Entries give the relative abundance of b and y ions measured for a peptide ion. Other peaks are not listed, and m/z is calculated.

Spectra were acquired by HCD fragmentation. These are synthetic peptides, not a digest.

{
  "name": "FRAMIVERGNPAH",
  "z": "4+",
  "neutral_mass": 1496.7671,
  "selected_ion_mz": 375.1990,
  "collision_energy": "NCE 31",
  "peak_mz": [156.077, 162.587, 188.111, 227.114, 253.631, 293.819, 304.177, 324.167, 326.170, 354.196, 375.214, 390.691, 440.225, 450.907, 495.231, 496.767, 506.254, 562.287, 587.811, 619.338, 651.332, 780.375, 847.449, 879.443],
  "y": [100, 1, 2, 6, 1, 1, 19, 5, 3, 2, 35, 20, 34, 1, 1, 6, 53, 1, 2, 13, 1, 1, 1, 1],
  "annotation": ["y1", "y3(2+)", "b3(2+)", "y2", "b4(2+)", "y8(3+)", "b2", "y3", "y6(2+)", "b9(3+)", "b3", "y7(2+)", "y8(2+)", "y12(3+)", "y5", "y9(2+)", "b4", "y10(2+)", "b10(2+)", "b5", "y6", "y7", "b7", "y8"]
}

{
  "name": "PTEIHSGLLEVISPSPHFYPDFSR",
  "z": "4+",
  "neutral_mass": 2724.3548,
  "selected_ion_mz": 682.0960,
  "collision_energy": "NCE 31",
  "peak_mz": [175.119, 199.108, 262.151, 289.650, 328.150, 333.166, 361.677, 409.219, 418.219, 441.234, 450.547, 474.761, 479.558, 534.749, 539.282, 578.293, 583.275, 588.817, 621.299, 626.791, 645.359, 665.325, 675.317, 718.833, 722.347, 762.383, 775.375, 784.362, 824.910, 835.431, 876.775, 889.431, 931.431, 945.973, 948.515, 1068.490, 1074.542, 1077.557, 1176.626, 1252.575, 1349.627, 1436.659],
  "y": [9, 24, 2, 6, 5, 6, 26, 31, 52, 5, 4, 26, 2, 15, 98, 9, 52, 32, 28, 8, 4, 7, 72, 100, 8, 3, 61, 25, 34, 32, 6, 28, 24, 9, 13, 7, 3, 29, 12, 3, 6, 3],
  "annotation": ["y1", "b2", "y2", "b5(2+)", "b3", "b6(2+)", "b7(2+)", "y3", "b8(2+)", "b4", "y11(3+)", "b9(2+)", "y12(3+)", "y8(2+)", "b10(2+)", "b5", "y9(2+)", "b11(2+)", "y5", "y10(2+)", "b12(2+)", "b6", "y11(2+)", "y12(2+)", "b7", "y20(3+)", "y13(2+)", "y6", "y14(2+)", "b8", "y23(3+)", "y15(2+)", "y7", "y16(2+)", "b9", "y8", "y19(2+)", "b10", "b11", "y10", "y11", "y12"]
}

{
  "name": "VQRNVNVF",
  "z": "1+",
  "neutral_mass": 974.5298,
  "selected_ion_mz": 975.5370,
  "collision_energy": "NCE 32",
  "peak_mz": [228.134, 384.235, 498.278, 711.390, 748.410, 810.458],
  "y": [58, 100, 55, 83, 39, 88],
  "annotation": ["b2", "b3", "b4", "b6", "y6", "b7"]
}

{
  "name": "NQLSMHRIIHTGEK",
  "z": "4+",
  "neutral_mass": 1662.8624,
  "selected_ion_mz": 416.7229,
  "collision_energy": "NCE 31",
  "peak_mz": [147.113, 167.092, 217.616, 243.109, 276.155, 286.145, 318.522, 333.177, 364.209, 407.889, 434.216, 434.225, 436.900, 474.594, 477.280, 490.758, 517.280, 545.809, 571.283, 611.330, 654.846, 666.354, 684.367],
  "y": [55, 4, 7, 14, 9, 7, 3, 23, 16, 19, 50, 50, 100, 23, 9, 3, 5, 53, 19, 22, 47, 4, 6],
  "annotation": ["y1", "y3(2+)", "y4(2+)", "b2", "y2", "y5(2+)", "y8(3+)", "y3", "y9(3+)", "y10(3+)", "b7(2+)", "y4", "y11(3+)", "y12(3+)", "y8(2+)", "b8(2+)", "y13(3+)", "y9(2+)", "y5", "y10(2+)", "y11(2+)", "b11(2+)", "y6"]
}

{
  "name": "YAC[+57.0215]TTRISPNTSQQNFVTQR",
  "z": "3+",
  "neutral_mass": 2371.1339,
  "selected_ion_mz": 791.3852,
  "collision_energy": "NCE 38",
  "peak_mz": [175.119, 235.108, 303.178, 395.138, 404.225, 503.294, 650.362, 753.335, 764.405, 866.419, 892.464, 953.451, 989.509, 1020.522, 1069.524, 1105.043, 1107.554, 1164.547, 1208.602, 1265.594, 1506.729],
  "y": [58, 40, 22, 21, 92, 63, 74, 48, 100, 18, 88, 84, 23, 53, 45, 16, 34, 33, 17, 7, 6],
  "annotation": ["y1", "b2", "y2", "b3", "y3", "y4", "y5", "b6", "y6", "b7", "y7", "b8", "y17(2+)", "y8", "y18(2+)", "y19(2+)", "y9", "b10", "y10", "b11", "y13"]
}

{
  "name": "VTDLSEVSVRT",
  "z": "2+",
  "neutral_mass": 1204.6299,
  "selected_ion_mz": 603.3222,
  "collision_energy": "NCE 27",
  "peak_mz": [120.066, 201.123, 276.167, 316.150, 375.235, 389.209, 429.234, 445.751, 462.267, 503.264, 516.266, 543.793, 553.788, 561.336, 645.309, 690.378, 744.377, 777.410, 831.409, 890.494, 1005.521, 1086.579, 1106.569],
  "y": [1, 46, 11, 57, 6, 1, 12, 1, 38, 1, 6, 7, 4, 33, 6, 37, 3, 100, 1, 25, 73, 1, 19],
  "annotation": ["y1", "b2", "y2", "b3", "y3", "y7(2+)", "b4", "y8(2+)", "y4", "y9(2+)", "b5", "b10(2+)", "y10(2+)", "y5", "b6", "y6", "b7", "y7", "b8", "y8", "y9", "b10", "y10"]
}

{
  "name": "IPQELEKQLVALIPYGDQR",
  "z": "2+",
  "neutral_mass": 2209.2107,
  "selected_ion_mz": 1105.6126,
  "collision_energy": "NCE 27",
  "peak_mz": [175.119, 211.144, 303.178, 468.245, 475.226, 581.329, 638.289, 710.372, 735.342, 815.452, 838.467, 848.426, 961.510, 966.525, 1000.544, 1032.547, 1049.071, 1079.609, 1131.616, 1178.678, 1244.700, 1249.715, 1362.799, 1372.758, 1475.883, 1500.853, 1629.896, 1908.048],
  "y": [8, 3, 34, 8, 5, 8, 3, 14, 100, 3, 16, 25, 6, 10, 7, 38, 25, 20, 19, 25, 17, 13, 26, 17, 50, 12, 8, 11],
  "annotation": ["y1", "b2", "y2", "b4", "y4", "b5", "y5", "b6", "y6", "y14(2+)", "b7", "y7", "y8", "b8", "y17(2+)", "y9", "y18(2+)", "b9", "y10", "b10", "y11", "b11", "b12", "y12", "b13", "y13", "y14", "b17"]
}

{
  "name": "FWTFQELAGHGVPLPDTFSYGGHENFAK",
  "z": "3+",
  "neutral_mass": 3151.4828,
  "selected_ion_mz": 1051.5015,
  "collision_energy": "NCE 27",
  "peak_mz": [147.113, 334.155, 435.203, 479.261, 608.304, 628.788, 637.801, 679.312, 687.336, 735.862, 745.363, 785.352, 792.404, 802.384, 839.372, 859.406, 890.420, 948.968, 952.456, 968.465, 1022.469, 1023.493, 1036.995, 1065.506, 1066.018, 1101.024, 1109.501, 1157.566, 1217.574, 1222.088, 1256.569, 1286.117, 1337.622, 1357.617, 1359.651, 1373.664, 1410.175, 1569.697, 1583.801, 1779.834],
  "y": [5, 31, 13, 5, 5, 3, 8, 13, 5, 3, 4, 100, 11, 5, 4, 30, 73, 4, 4, 9, 24, 16, 5, 20, 15, 13, 28, 18, 13, 18, 13, 12, 8, 10, 16, 52, 40, 25, 22, 11],
  "annotation": ["y1", "b2", "b3", "y4", "y5", "y11(2+)", "b11(2+)", "y12(2+)", "b12(2+)", "b13(2+)", "y6", "y14(2+)", "b14(2+)", "y7", "b6", "y8", "y16(2+)", "b17(2+)", "b7", "y18(2+)", "y9", "b8", "y19(2+)", "y20(2+)", "b19(2+)", "y21(2+)", "y10", "y22(2+)", "b10", "y23(2+)", "y11", "y24(2+)", "b24(2+)", "y12", "y25(2+)", "b12", "y26(2+)", "y14", "b14", "y16"]
}

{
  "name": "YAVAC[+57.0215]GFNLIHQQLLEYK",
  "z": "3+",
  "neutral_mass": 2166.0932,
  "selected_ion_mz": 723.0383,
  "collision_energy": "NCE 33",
  "peak_mz": [147.113, 235.108, 310.176, 334.176, 439.219, 552.303, 773.425, 793.445, 801.936, 881.951, 917.469, 921.504, 967.004, 1058.563, 1171.647],
  "y": [36, 100, 42, 26, 16, 16, 8, 11, 19, 26, 37, 14, 17, 37, 14],
  "annotation": ["y1", "b2", "y2", "b3", "y3", "y4", "y12(2+)", "y6", "y13(2+)", "y14(2+)", "y15(2+)", "y7", "y16(2+)", "y8", "y9"]
}

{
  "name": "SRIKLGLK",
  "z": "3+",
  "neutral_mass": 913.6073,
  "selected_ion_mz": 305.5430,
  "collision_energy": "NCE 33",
  "peak_mz": [147.113, 243.163, 244.140, 260.197, 299.705, 317.218, 328.216, 357.224, 430.302, 485.319, 558.397, 598.404, 655.425],
  "y": [65, 2, 100, 17, 12, 45, 6, 17, 19, 50, 2, 3, 8],
  "annotation": ["y1", "b4(2+)", "b2", "y2", "b5(2+)", "y3", "b6(2+)", "b3", "y4", "b4", "y5", "b5", "b6"]
}

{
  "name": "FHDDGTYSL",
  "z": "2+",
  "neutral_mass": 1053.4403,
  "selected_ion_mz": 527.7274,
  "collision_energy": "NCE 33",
  "peak_mz": [110.071, 132.102, 219.134, 285.135, 382.197, 400.162, 462.180, 515.188, 572.210, 673.258, 836.321, 923.353],
  "y": [14, 82, 100, 45, 2, 19, 2, 15, 13, 65, 37, 14],
  "annotation": ["immonium H", "y1", "y2", "b2", "y3", "b3", "b8(2+)", "b4", "b5", "b6", "b7", "b8"]
}